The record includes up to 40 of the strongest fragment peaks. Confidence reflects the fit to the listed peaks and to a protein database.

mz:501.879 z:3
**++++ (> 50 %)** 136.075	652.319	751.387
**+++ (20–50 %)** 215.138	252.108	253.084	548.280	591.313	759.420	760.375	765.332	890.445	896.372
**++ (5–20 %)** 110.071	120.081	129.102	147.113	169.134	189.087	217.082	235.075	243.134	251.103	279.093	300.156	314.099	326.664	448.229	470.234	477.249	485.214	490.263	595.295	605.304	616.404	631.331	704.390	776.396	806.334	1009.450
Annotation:
147.113: y1
605.304: y5
765.332: y6
896.372: y7
1009.450: y8
279.093: b2
129.102: y1-18
251.103: a2
110.071: H immonium
136.075: Y immonium
Best candidate: YDSELMC(cam)YAHSK
Posterior probability: 0.99
Modified residues: carbamidomethylation on C7
Matched intensity: 29%
Protein: Di-N-acetylchitobiase (CTBS, Q01459)
Position in protein: 87-98
Species: Homo sapiens
Residues whose order the peaks leave open: Y1-D2, S3-E4, Y8-S11

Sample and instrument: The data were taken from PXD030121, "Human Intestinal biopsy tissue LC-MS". Species of origin: Homo sapiens. enzyme=trypsin. Data were collected with HCD fragmentation on Orbitrap Exploris 480.